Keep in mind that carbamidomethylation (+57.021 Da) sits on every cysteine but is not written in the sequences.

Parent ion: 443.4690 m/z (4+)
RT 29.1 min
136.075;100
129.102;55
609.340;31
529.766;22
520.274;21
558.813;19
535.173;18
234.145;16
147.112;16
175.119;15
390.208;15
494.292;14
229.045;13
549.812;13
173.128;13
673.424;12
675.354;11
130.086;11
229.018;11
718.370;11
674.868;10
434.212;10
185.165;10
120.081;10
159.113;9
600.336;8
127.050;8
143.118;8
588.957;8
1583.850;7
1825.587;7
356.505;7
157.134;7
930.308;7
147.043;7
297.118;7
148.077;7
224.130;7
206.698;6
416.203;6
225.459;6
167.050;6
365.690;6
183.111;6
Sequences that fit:
  YGDSMTEADKTKPLSK (near certain, 99%)
Calculated mass: 1769.8506 Da; Precursor mass error: -2.1 ppm; Intensity explained: 51%; Bonds covered: 8 of 15; Protein match: Protein piccolo (PCLO, Q9Y6V0); Protein positions: 3497-3512; Order not shown by the fragments: Y1-D3, A8-K10, T11-L14
Peak labels: 129.102 is y1-H2O | 130.086 is y1-NH3 | 136.075 is imm Y | 147.112 is y1 | 234.145 is y2 | 494.292 is y9(2+) | 549.812 is y10-H2O(2+) | 558.813 is y10(2+) | 600.336 is y11-H2O(2+) | 609.340 is y11(2+) | 673.424 is y6 | 674.868 is y12(2+) | 718.370 is y13(2+)

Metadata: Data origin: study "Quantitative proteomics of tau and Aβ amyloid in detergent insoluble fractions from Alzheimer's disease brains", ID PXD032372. Species: Homo sapiens. The peptides result from digestion with trypsin. These are HCD spectra acquired on Orbitrap Eclipse.